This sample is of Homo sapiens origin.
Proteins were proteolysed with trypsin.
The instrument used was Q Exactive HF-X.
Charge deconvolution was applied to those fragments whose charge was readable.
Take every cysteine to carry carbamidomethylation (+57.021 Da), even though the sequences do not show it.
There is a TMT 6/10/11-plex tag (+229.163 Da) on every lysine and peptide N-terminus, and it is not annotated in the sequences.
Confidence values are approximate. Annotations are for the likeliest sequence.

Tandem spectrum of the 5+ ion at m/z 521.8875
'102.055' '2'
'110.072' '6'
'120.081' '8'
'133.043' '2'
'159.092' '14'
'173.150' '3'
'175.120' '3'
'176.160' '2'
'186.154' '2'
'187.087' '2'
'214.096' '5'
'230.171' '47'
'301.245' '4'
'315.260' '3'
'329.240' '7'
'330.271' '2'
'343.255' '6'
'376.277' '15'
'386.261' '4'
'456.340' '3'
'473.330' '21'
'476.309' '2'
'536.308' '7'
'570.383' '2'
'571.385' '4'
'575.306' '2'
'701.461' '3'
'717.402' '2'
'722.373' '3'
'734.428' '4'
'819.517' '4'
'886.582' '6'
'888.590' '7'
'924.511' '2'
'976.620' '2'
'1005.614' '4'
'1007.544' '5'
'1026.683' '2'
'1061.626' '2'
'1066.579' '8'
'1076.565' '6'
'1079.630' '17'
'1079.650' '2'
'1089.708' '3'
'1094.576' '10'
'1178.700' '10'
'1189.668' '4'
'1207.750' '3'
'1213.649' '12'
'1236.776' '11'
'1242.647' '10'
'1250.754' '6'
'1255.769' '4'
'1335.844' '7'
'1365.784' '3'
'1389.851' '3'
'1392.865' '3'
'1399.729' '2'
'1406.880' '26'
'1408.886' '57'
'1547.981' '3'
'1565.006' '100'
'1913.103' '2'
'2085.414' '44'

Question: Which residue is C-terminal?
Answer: K (lysine).

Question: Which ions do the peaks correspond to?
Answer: 102.06 imm. E | 110.07 imm. H | 120.08 imm. F | 133.04 imm. C(cam) | 159.09 imm. W | 230.17 tag ion | 376.28 y1 | 536.31 y2 | 717.40 b4-NH3 | 722.37 y4 | 734.43 b4 | 1007.54 b6 | 1061.63 y5-H2O | 1066.58 a7 | 1076.57 b7-H2O | 1079.63 y5 | 1094.58 b7 | 1178.70 y6

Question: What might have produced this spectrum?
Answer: NRPHICSFWVKGECK
ID confidence: confident

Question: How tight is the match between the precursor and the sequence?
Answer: The mass error is -0.6 ppm, as the calculated m/z is 521.8878.